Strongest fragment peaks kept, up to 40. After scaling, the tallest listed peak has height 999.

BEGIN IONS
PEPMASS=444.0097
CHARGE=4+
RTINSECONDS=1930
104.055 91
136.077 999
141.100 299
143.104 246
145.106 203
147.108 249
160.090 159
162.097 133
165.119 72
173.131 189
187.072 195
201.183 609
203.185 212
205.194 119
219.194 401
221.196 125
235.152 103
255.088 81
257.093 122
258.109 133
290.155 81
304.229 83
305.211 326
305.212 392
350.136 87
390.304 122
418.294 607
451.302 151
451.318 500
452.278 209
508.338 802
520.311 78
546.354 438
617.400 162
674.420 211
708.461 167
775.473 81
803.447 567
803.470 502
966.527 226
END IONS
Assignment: [+304.2054]-LQAGEYVSLGK[+304.2054] (highly likely, 90%)
Molecular formula: C66[13C]14H133N19[15N]2O23 | Monoisotopic mass: 1772.0294 Da | Precursor mass error: -11.1 ppm | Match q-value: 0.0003 | Measured neutral mass: 1772.010 Da
Interpreted peaks:
| m/z | ion |
|---|---|
| 451.318 | y1+ |
| 508.338 | y2+ |
| 708.461 | y4+ |
| 418.294 | b1+ |
| 546.354 | b2+ |
| 617.400 | b3+ |
| 674.420 | b4+ |
| 803.447 | b5+ |
| 966.527 | b6+ |
| 390.304 | a1+ |
| 187.072 | GE internal |
| 258.109 | AGE internal |
| 350.136 | GEY internal |
| 136.077 | imm(Y) |
| 305.212 | tag ion |

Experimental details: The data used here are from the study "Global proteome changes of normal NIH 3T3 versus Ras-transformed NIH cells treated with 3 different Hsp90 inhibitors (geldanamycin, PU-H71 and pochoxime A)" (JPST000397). The sample material stems from Mus musculus. Sample conditions: material: cultured fibroblast cells; time: 24 h treatment; medium: DMEM with 10% fetal bovine serum; mixed in run: normal NIH-3T3 and Ras-transformed NIH-3T3 cells treated with vehicle (DMSO), geldanamycin, PU-H71 or pochoxime A. For digestion, trypsin was used. MS used: TripleTOF 5600.